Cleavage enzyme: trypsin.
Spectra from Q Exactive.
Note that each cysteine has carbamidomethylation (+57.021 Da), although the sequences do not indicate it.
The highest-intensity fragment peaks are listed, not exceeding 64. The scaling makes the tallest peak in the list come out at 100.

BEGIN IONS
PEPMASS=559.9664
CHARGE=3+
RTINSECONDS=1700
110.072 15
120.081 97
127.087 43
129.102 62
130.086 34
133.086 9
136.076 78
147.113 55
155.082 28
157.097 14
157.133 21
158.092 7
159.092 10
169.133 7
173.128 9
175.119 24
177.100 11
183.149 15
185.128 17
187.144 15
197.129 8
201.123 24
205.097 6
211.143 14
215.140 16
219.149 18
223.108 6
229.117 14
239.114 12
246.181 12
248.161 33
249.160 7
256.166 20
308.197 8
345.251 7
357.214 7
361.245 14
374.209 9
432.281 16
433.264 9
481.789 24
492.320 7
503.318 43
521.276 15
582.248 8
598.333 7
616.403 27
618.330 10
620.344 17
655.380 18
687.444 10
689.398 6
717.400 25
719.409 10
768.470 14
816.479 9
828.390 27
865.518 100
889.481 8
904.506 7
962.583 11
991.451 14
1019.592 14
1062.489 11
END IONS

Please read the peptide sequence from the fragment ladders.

A precursor at m/z 559.9664 with charge 3+ means a neutral mass of 1676.877 Da.

y series (read from the C-terminus; start 19.018, water plus a proton):
y1 147.113: +128.095 = K
y2 248.161: +101.048 = T
y3 361.245: +113.084 = L/I
y4 432.281: +71.036 = A
y5 503.318: +71.037 = A
y6 616.403: +113.085 = L/I
y7 687.444: +71.041 = A
Gap from the last y ion to MH+: 990.44 = unidentified residues

b ladder as read from the N-terminus, with a proton (1.007) as the base:
b(n) 598.333: +597.326 = unidentified residues
b(n) 828.390: +230.057 = perhaps D + D
b(n) 991.451: +163.061 = Y
b(n) 1062.489: +71.038 = A

Reading, N- to C-terminus: [gap 597.326][gap 230.057]YALAALTK (unresolved stretches are given as masses). Any L could be I.

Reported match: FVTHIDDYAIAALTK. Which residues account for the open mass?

Gap 597.326 -> FVTHI (597.327)
Gap 230.057 -> DD (230.054)
Whole peptide: calculated 1676.877 Da, measured 1676.877.

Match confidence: firm
Marked peaks:
147.113  y1
248.161  y2
361.245  y3
432.281  y4
503.318  y5
616.403  y6
687.444  y7
598.333  b5
828.390  b7
991.451  b8
1062.489  b9
129.102  y1-H2O
130.086  y1-NH3
219.149  a2
256.166  AIA internal
357.214  AALT internal
110.072  imm. H
120.081  imm. F
136.076  imm. Y
Another precursor seems to contribute: VGPPLYFVVK [z=2] - b2 157.097, y2 246.181, y3 345.251, y4 492.320, y5 655.380, y6 768.470, y7 865.518, y9 1019.592